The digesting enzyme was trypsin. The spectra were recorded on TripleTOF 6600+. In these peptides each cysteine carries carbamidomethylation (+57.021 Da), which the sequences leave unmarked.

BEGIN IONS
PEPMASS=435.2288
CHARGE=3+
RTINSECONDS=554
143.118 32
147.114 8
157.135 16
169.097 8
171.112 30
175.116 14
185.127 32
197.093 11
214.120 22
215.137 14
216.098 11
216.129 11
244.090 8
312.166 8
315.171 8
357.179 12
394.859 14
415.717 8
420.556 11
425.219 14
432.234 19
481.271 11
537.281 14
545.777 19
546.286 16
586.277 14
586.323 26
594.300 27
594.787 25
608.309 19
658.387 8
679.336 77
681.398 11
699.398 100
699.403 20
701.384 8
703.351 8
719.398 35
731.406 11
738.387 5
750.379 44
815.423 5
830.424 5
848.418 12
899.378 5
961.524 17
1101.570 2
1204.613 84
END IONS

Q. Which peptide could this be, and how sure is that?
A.
- VNELESDELKK | 0.98

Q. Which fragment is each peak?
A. 147.114 y1, 197.093 b2-NH3, 214.120 b2, 315.171 a3, 357.179 internal NEL, 415.717 y7-H2O++, 481.271 y8++, 537.281 y9-NH3++, 594.300 y10-NH3++, 701.384 y6-H2O, 719.398 y6, 830.424 y7-H2O, 961.524 y8, 1204.613 y10